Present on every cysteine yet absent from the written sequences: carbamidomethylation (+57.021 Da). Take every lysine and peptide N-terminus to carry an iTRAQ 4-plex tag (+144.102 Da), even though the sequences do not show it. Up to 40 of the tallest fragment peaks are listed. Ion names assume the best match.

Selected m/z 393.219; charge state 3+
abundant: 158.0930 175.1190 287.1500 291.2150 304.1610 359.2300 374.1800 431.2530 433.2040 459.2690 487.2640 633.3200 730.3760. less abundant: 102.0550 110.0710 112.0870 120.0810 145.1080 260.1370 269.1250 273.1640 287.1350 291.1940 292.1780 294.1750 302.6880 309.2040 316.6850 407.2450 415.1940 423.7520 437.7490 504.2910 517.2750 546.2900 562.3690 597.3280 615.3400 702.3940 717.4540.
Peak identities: 175.1190 = y1 | 304.1610 = y2 | 433.2040 = y3 | 546.2900 = y4 | 633.3200 = y5 | 730.3760 = y6 | 292.1780 = b1 | 316.6850 = b4++ | 437.7490 = b6++ | 158.0930 = y1-NH3 | 287.1350 = y2-NH3 | 415.1940 = y3-H2O | 431.2530 = b2-NH3 | 615.3400 = b4-NH3 | 102.0550 = E immonium | 112.0870 = R-NH3 immonium | 120.0810 = F immonium | 145.1080 = intact tag
Best candidate: FRPSLEER
Probability correct: 99%
Chemical formula: C49[13C]3H84N15[15N]O15
Monoisotopic mass: 1176.6373 Da
Matched intensity: 53%
Order not shown by the fragments: none

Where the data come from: This one is from Mus musculus. Sample details: material: sperm; itraq mix: Cmtm4 knockout and wild type. Digestion protease: trypsin. The instrument in this experiment was Q Exactive.